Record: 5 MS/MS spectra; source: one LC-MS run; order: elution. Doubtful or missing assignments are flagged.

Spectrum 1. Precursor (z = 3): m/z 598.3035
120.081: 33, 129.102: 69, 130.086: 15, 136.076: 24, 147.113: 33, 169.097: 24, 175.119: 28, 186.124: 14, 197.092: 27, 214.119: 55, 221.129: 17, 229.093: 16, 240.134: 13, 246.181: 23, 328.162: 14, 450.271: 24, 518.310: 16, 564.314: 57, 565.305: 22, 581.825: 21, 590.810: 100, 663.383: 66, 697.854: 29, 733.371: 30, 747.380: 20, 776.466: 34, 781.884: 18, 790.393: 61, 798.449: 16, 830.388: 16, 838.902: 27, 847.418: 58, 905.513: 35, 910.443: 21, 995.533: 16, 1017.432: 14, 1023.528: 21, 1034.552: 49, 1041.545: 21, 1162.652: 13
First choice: VNNACEKEEIVNGFVK
Chance of being right: 0.90
Peak identities:
- y1-H2O, 129.102
- y6, 663.383
- y14++, 790.393
- y15++, 847.418
- y5, 564.314
- b2, 214.119
- y9, 1034.552
- y8, 905.513
- y7, 776.466
- y1, 147.113
- imm. F, 120.081
- y13++, 733.371
- y12++, 697.854
- b2-NH3, 197.092
- y15-NH3++, 838.902
- y4, 450.271
- y2, 246.181
- y10++, 581.825
- y14-NH3++, 781.884
- int NN, 229.093
- y1-NH3, 130.086
- b3, 328.162
- b9, 1017.432
- a2, 186.124
- y10, 1162.652

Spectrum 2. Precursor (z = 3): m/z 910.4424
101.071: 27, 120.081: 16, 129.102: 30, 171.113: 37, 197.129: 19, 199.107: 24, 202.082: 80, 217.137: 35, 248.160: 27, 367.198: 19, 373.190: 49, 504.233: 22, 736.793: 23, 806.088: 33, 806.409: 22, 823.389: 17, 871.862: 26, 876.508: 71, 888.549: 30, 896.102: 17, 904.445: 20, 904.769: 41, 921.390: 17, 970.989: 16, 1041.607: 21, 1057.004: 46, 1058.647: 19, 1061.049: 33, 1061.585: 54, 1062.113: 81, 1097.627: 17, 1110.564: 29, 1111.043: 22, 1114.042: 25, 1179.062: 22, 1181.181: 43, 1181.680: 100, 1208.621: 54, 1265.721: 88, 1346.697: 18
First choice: MLQMLGDSKEDADQAAVTILALETK + a potassium ion in place of a proton (+37.956 Da) (site open)
Chance of being right: 0.40
Also possible: something unlisted [0.60]
Peak identities:
- b3, 373.190
- y20++, 1057.004
- parent-NH3+++, 904.769
- a2, 217.137
- y8, 888.549
- y1-H2O, 129.102
- imm. Q, 101.071
- y2, 248.160
- b16++, 871.862
- b13++, 736.793
- b4, 504.233
- y22++, 1179.062
- y10-NH3, 1041.607
- parent-H2O+++, 904.445
- y10, 1058.647
- b17++, 921.390
- y18++, 970.989

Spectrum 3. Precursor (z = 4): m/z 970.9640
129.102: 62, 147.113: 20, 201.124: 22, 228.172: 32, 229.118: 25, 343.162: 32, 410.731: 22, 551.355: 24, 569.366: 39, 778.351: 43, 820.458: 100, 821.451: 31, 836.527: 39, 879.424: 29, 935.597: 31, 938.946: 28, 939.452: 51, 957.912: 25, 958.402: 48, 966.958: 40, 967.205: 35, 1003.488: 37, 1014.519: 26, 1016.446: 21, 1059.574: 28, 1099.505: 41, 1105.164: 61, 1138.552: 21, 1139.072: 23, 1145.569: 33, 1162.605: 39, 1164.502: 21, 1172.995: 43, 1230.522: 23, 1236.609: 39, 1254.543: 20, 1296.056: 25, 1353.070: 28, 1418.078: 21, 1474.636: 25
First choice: EVVKIPGIVLENMDTNVDPKQDFYNYVNGSWMK and a calcium ion in place of two protons (+37.947 Da), position not fixed by the fragments
Chance of being right: 0.40
Also possible: something unlisted [0.60]
Peak identities:
- y1-H2O, 129.102
- y15++ 13C, 939.452
- b5, 569.366
- b8, 836.527
- b9, 935.597
- y15++, 938.946
- b2, 229.118
- b5-H2O, 551.355
- a2, 201.124
- y1, 147.113

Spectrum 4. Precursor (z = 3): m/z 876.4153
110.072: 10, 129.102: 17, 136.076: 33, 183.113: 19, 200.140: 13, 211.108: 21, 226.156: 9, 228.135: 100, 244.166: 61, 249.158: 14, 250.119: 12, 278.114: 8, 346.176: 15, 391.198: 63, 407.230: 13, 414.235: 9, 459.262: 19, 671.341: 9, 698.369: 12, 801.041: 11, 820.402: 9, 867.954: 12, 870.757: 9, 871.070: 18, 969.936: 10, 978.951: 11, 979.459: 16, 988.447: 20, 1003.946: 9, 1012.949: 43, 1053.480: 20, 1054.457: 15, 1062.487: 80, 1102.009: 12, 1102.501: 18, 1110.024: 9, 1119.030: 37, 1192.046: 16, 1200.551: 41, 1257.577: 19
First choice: LNYIVSNIVLIDEDGMEYTYPK + a calcium ion in place of two protons (+37.947 Da) (site open)
Chance of being right: 0.40
Also possible: something unlisted [0.60]
Peak identities:
- b2, 228.135
- y18++, 1062.487
- b3, 391.198
- y2, 244.166
- y17++, 1012.949
- y20++, 1200.551
- y19++, 1119.030
- imm. Y, 136.076
- b2-NH3, 211.108
- y18-H2O++, 1053.480
- y8, 988.447
- y21++, 1257.577
- y1-H2O, 129.102
- y20-NH3++, 1192.046
- a2, 200.140
- y3, 407.230
- int NY-CO, 250.119
- y17-H2O++, 1003.946
- int IVSN, 414.235
- y19-H2O++, 1110.024
- y5, 671.341
- y2-H2O, 226.156
- int NY, 278.114

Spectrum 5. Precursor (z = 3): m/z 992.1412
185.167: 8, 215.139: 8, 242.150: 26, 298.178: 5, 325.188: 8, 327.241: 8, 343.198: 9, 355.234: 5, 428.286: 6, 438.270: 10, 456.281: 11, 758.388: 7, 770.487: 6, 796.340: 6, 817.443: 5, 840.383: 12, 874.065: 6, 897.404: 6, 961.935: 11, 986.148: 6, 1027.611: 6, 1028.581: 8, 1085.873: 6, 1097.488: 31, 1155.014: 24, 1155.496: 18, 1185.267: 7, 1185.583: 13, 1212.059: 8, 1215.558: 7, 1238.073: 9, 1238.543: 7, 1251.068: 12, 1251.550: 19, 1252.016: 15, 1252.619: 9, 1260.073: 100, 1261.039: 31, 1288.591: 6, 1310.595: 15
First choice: AGILTPIDGVDEGEHVTMLVMPVMLNNA plus a calcium ion in place of two protons (+37.947 Da), site not determined
Chance of being right: 0.40
Also possible: something unlisted [0.60]
Peak identities:
- y23++, 1260.073
- y20++, 1097.488
- b3, 242.150
- y23-NH3++, 1251.550
- y24++, 1310.595
- y23-H2O++, 1251.068
- b5, 456.281
- y17++, 961.935
- b5-H2O, 438.270
- int LT, 215.139
- a4, 327.241
- y7, 758.388
- y16++, 897.404
- a5, 428.286
- b4, 355.234

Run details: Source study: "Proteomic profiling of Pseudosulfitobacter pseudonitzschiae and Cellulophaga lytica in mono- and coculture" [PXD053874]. The study covers Cellulophaga lytica and Pseudosulfitobacter pseudonitzschiae. Sample conditions: material: cells from agar colonies; medium: RMAR agar (1.2% agar). Proteolytic enzyme: trypsin. MS/MS on Orbitrap Exploris 480, fragmentation by HCD.